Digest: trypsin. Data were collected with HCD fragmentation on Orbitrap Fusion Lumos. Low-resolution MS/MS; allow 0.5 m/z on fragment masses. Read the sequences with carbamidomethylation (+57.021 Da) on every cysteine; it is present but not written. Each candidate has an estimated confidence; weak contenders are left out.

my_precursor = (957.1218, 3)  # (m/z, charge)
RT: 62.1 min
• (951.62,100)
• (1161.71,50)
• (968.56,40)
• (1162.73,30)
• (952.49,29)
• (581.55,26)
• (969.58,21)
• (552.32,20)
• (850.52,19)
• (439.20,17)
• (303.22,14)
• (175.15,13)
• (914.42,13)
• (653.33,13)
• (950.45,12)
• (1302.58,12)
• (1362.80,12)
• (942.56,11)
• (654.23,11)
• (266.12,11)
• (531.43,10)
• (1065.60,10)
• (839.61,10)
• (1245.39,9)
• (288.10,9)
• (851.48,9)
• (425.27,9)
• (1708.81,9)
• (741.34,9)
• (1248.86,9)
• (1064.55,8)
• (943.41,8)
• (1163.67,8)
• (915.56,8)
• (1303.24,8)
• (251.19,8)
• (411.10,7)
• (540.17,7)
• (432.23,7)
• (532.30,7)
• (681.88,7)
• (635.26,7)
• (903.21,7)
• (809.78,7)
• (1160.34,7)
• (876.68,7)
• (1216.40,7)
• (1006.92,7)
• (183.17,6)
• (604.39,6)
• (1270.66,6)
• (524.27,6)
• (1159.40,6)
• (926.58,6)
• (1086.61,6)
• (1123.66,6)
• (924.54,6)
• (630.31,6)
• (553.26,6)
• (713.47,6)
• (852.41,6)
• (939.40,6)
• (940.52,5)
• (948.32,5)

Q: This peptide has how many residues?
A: 26 residues.

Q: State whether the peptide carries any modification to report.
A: The answer is no.

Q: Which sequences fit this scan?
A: DSVHLTWEPPDDDGGSPLTGYVVEKR (99%)

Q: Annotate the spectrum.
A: 175.15 y1; 266.12 y4²⁺; 303.22 y2; 432.23 y3; 439.20 b4; 531.43 y4; 552.32 b5; 553.26 b5 iso1; 581.55 y10²⁺; 653.33 b6; 681.88 y13²⁺; 850.52 y7; 851.48 y7 iso1; 903.21 y17²⁺; 942.56 y18-H2O²⁺; 950.45 b8-H2O; 951.62 y8; 952.49 y8 iso1; 968.56 b8; 969.58 b8 iso1; 1064.55 y9; 1065.60 b9; 1161.71 y10; 1162.73 y10 iso1; 1216.40 y22²⁺; 1248.86 y11; 1362.80 y13; 1708.81 b16

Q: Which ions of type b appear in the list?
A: b4, b5, b6, b8, b9 and b16.

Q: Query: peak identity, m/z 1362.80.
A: Ion y13 is the peak at m/z 1362.80: the last 13 residues (GGSPLTGYVVEKR), charge 1+.

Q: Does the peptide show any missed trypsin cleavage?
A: missed=1; after K25.